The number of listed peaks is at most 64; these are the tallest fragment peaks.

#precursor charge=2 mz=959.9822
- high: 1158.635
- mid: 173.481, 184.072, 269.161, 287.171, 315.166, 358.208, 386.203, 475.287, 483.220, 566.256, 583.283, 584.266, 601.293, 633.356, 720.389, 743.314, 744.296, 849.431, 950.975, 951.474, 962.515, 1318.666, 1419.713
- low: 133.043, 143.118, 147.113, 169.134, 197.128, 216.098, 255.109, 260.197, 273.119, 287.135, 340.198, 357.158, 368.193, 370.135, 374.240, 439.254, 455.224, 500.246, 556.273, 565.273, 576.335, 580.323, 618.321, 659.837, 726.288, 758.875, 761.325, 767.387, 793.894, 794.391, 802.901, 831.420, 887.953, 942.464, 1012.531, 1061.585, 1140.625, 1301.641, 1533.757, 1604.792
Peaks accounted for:
147.113  y1+
260.197  y2+
374.240  y3+
475.287  y4+
576.335  y5+
633.356  y6+
720.389  y7+
849.431  y8+
962.515  y9+
1061.585  y10+
1158.635  y11+
1318.666  y12+
659.837  y12++
1419.713  y13+
1533.757  y14+
767.387  y14++
1604.792  y15+
802.901  y15++
887.953  y17++
315.166  b4+
386.203  b5+
500.246  b6+
601.293  b7+
761.325  b8+
831.420  y8-H2O+
1140.625  y11-H2O+
1301.641  y12-NH3+
758.875  y14-NH3++
793.894  y15-H2O++
794.391  y15-NH3++
184.072  b3-H2O+
368.193  b5-H2O+
483.220  b6-NH3+
583.283  b7-H2O+
584.266  b7-NH3+
743.314  b8-H2O+
744.296  b8-NH3+
287.171  a4+
358.208  a5+
950.975  p-H2O++
951.474  p-NH3++
169.134  int(PV-CO)
197.128  int(PV)
216.098  int(NT)
287.135  int(ANT)
357.158  int(C[+57.0215]PV)
439.254  int(PVLE)
133.043  immonium C(cam)
Candidate: GSGIANTC[+57.0215]PVLESGTTNLK
How sure: secure, 99%
Competing matches: nothing close
Modifications: carbamidomethylation on C8; Chemical formula: C79H135N23O30S; Precursor mass error: +1.7 ppm; Explained intensity: 85%; Bonds covered: 16 of 18; Precursor neutral mass: 1917.950 Da; Order taken from the database: G1-S2, G3-I4

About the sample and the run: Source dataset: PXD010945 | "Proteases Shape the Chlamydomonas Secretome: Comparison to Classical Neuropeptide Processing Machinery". Sample source (organism): Chlamydomonas reinhardtii. The protease used was trypsin. Data were collected with HCD fragmentation on Orbitrap Fusion.